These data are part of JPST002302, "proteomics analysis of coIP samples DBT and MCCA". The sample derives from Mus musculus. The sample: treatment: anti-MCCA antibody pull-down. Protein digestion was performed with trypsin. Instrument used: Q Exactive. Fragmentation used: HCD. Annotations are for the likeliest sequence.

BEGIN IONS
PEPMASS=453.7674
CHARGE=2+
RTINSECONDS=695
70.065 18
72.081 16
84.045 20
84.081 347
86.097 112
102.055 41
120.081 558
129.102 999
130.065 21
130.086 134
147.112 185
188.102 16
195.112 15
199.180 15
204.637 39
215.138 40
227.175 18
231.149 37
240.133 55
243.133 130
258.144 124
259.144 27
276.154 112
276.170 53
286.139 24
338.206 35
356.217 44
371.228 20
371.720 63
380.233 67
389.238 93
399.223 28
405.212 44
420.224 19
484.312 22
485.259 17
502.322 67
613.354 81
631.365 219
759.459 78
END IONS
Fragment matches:
- y1, 147.112
- y3, 389.238
- y4, 502.322
- y5, 631.365
- y6, 759.459
- y6++, 380.233
- b2, 276.170
- b3, 405.212
- y1-H2O, 129.102
- y1-NH3, 130.086
- y3-H2O, 371.228
- y4-H2O, 484.312
- y5-H2O, 613.354
- y6-NH3++, 371.720
- b2-NH3, 259.144
- int. EL-CO, 215.138
- int. KE-H2O, 240.133
- int. EL, 243.133
- int. KE, 258.144
- int. LEL-H2O, 338.206
- int. LEL, 356.217
- int. ELEL, 485.259
- E-H2O immonium, 84.045
- K-NH3 immonium, 84.081
- L/I immonium, 86.097
- E immonium, 102.055
- F immonium, 120.081
Match: FKELELK
Match probability: 35%
Also possible: KFELELK [25%]; LYQLLEK [10%]; KFELLEK [5%]